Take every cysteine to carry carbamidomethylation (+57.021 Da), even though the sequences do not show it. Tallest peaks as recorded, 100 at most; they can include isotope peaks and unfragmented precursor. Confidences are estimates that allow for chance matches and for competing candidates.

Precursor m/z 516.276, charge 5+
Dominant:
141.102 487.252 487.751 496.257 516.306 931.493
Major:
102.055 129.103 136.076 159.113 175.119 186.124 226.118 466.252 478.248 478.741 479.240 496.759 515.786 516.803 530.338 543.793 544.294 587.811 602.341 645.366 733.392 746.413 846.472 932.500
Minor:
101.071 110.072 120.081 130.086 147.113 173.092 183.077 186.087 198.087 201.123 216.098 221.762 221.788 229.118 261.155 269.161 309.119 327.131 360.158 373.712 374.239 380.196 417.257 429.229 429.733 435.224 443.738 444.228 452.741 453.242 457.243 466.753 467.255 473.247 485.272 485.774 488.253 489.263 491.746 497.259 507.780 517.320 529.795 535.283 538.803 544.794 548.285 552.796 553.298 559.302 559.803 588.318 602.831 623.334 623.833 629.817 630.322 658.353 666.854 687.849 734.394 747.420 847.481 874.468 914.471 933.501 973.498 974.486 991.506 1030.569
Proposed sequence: QGHRPLSQSIVEAGSVGQTDLNKR
P(correct): 0.99
PTMs: none; Elemental formula: C107H181N37O37; Explained intensity: 57%; Protein: Paralemmin-3 (PALM3, A6NDB9); Taxon: Homo sapiens; Precursor neutral mass: 2576.344 Da
Interpreted peaks: {"931.493": "y8", "487.252": "b9-18^2", "496.257": "b9^2", "487.751": "b9-18^2 M+1", "746.413": "y6", "466.252": "y8^2", "932.500": "y8 M+1", "496.759": "b9^2 M+1", "175.119": "y1", "543.793": "b10-18^2", "587.811": "y11^2", "645.366": "y5", "602.341": "b11^2", "530.338": "y4", "102.055": "immonium E", "544.294": "b10-18^2 M+1", "466.753": "y8^2 M+1", "588.318": "y11^2 M+1", "623.334": "y12^2", "444.228": "b8-17^2", "552.796": "b10^2", "747.420": "y6 M+1", "488.253": "b9-18^2 M+2", "874.468": "y7", "443.738": "b8-18^2", "973.498": "b9-18", "201.123": "int(LS)", "186.087": "b2", "914.471": "y8-17", "429.229": "y7-17^2", "229.118": "int(VE)", "452.741": "b8^2", "991.506": "b9", "553.298": "b10^2 M+1", "110.072": "immonium H", "417.257": "y3", "974.486": "b9-17", "453.242": "b8^2 M+1", "544.794": "b10-18^2 M+2", "933.501": "y8 M+2", "101.071": "a1", "198.087": "int(SQ-18)", "380.196": "b7-17^2", "623.833": "y12^2 M+1", "467.255": "y8^2 M+2", "497.259": "b9^2 M+2", "559.302": "y10^2", "666.854": "b12^2", "429.733": "y7-17^2 M+1", "1030.569": "y9", "216.098": "int(SQ)", "457.243": "y8-18^2", "687.849": "y13^2", "373.712": "y6^2", "559.803": "y10^2 M+1"}

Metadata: The sample comes from Homo sapiens. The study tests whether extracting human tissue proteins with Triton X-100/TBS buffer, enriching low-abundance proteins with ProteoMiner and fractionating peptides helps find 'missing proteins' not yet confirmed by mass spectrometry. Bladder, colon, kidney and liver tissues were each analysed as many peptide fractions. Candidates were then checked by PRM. Sample details: material: liver tissue; method: LC-MS/MS, Q Exactive HF. Proteins were digested with trypsin. The peptide ions were fragmented by HCD.